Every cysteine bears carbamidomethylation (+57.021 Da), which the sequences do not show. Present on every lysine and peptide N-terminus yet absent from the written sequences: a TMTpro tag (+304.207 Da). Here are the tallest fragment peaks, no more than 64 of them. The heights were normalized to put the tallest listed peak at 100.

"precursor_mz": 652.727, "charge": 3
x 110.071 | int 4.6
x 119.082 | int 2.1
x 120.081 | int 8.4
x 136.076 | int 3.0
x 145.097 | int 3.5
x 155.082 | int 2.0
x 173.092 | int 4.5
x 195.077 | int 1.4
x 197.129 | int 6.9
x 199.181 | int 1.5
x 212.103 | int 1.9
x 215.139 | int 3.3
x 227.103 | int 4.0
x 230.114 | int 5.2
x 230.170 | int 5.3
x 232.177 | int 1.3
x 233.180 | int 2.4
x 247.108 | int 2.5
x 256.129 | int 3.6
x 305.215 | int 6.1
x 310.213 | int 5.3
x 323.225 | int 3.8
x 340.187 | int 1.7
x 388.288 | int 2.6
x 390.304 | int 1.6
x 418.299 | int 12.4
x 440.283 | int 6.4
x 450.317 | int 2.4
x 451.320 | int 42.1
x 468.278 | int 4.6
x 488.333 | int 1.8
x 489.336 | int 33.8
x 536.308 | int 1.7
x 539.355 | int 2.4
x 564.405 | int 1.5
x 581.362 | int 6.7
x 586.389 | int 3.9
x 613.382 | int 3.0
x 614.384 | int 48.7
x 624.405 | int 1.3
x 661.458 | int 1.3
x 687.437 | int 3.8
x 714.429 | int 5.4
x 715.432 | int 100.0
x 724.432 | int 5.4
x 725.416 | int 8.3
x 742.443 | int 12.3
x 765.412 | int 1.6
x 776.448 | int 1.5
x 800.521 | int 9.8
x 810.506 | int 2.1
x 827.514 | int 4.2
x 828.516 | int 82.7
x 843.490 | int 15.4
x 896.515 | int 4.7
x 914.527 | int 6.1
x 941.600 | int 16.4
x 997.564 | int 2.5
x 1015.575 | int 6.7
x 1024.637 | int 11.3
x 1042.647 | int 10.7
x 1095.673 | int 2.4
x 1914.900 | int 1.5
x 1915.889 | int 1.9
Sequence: LAPEIITATQYK (prob. 99%)
Mods: only the fixed ones | Explained intensity: 84% | Bond coverage: 11 of 11
Ions assigned: 136.076: imm(Y) | 145.097: int(TA-CO) | 155.082: int(TA-H2O) | 173.092: int(TA) | 197.129: int(IT-H2O) | 212.103: int(TQ-H2O) | 215.139: int(IT) | 227.103: int(PE) | 230.114: int(TQ) | 305.215: tag ion | 340.187: int(PEI) | 390.304: a_1 | 418.299: b_1 | 451.320: y_1 | 489.336: b_2 | 586.389: b_3 | 614.384: y_2 | 687.437: a_4 | 715.432: b_4 | 724.432: y_3-H2O | 725.416: y_3-NH3 | 742.443: y_3 | 800.521: a_5 | 810.506: b_5-H2O | 828.516: b_5 | 843.490: y_4 | 896.515: y_5-H2O | 914.527: y_5 | 941.600: b_6 | 997.564: y_6-H2O | 1015.575: y_6 | 1024.637: b_7-H2O | 1042.647: b_7 | 1095.673: b_8-H2O

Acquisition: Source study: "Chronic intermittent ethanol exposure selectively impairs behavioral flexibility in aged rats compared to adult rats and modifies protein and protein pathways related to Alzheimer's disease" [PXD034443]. In terms of species, the sample is from Rattus norvegicus. Conditions of this sample: material: hippocampus; time: young adult (8 weeks old at start); tmt mix: ethanol gavage and water gavage rats; fraction: 12. Proteolysis was carried out with trypsin. Spectra from Q Exactive HF.